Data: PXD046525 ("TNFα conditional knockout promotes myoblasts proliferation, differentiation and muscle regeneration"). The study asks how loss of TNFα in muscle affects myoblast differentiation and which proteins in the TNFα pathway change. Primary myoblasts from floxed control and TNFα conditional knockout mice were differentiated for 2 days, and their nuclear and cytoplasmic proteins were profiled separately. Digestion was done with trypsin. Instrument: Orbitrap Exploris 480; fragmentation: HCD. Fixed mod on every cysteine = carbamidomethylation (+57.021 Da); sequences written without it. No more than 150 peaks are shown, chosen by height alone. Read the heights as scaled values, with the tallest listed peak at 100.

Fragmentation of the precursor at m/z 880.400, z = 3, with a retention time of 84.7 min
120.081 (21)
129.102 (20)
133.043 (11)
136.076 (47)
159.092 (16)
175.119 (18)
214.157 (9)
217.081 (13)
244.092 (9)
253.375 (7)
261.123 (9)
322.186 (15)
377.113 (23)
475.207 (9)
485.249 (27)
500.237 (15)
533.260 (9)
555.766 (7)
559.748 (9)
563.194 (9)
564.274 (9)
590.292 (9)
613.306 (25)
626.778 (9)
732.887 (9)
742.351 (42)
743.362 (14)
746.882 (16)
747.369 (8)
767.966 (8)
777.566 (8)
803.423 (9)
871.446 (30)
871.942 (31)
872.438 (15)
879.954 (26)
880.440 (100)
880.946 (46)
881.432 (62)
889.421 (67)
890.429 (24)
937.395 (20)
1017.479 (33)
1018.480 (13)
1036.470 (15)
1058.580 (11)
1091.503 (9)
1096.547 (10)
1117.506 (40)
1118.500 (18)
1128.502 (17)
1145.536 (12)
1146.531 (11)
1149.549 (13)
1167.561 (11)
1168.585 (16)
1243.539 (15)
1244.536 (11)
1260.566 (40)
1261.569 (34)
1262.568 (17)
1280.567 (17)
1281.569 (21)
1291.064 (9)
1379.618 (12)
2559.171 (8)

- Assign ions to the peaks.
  [(120.081, "imm(F)"), (133.043, "imm(C(cam))"), (136.076, "imm(Y)"), (159.092, "imm(W)"), (175.119, "y1"), (217.081, "b2"), (244.092, "internal DQ"), (322.186, "y2"), (377.113, "b3"), (485.249, "y3"), (500.237, "y7-H2O^2+"), (563.194, "b4"), (564.274, "y8-H2O^2+"), (613.306, "y4"), (742.351, "y5"), (889.421, "y6"), (890.429, "y6 iso1"), (1017.479, "y7"), (1018.480, "y7 iso1"), (1117.506, "b9"), (1118.500, "b9 iso1"), (1128.502, "y8-NH3"), (1145.536, "y8"), (1146.531, "y8 iso1"), (1243.539, "y9-NH3"), (1244.536, "y9-NH3 iso1"), (1260.566, "y9"), (1261.569, "y9 iso1"), (1262.568, "y9 iso2"), (1280.567, "b10"), (1281.569, "b10 iso1"), (1379.618, "b11")]

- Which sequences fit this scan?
  SECWKPITDYVDQQFEQYFR - 99%

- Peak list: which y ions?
  y1, y2, y3, y4, y5, y6, y7, y8 and y9.

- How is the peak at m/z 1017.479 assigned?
  The signal at m/z 1017.479 corresponds to y7, namely the last 7 residues (QFEQYFR), charge 1+.

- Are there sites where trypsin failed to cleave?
  No site was missed.